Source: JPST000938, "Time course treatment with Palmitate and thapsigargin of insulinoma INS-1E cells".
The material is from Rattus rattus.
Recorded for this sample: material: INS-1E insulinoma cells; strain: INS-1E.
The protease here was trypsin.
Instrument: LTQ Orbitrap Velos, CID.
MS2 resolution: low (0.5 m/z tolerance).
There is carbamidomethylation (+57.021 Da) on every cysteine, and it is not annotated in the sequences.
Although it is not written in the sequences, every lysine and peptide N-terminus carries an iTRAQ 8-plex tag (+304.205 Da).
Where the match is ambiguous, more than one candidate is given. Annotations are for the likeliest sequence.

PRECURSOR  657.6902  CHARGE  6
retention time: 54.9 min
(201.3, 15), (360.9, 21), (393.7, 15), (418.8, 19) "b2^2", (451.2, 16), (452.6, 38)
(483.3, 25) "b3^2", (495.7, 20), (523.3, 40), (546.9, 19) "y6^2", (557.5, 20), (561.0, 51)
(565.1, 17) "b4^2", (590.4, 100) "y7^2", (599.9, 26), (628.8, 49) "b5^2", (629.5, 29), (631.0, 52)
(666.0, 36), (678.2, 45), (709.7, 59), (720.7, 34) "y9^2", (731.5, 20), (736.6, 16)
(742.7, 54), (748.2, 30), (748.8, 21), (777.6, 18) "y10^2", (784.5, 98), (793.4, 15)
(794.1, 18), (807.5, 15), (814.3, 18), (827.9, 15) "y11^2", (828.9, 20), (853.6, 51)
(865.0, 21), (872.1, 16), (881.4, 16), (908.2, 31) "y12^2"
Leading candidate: VKEYQVETIVDTLCTNM[Oxidation]LSDKEQLR - 99%
Modifications: oxidation on M17
Molecular formula: C149[13C]21H286N43[15N]3O55S2
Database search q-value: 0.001
Protein: Cullin-associated NEDD8-dissociated protein 1 (Cand1, P97536)
Location: 79-103
Precursor neutral mass: 3940.098 Da
Residues whose order the peaks leave open: V1-K2, V6-L13, M17-L18, D20-R25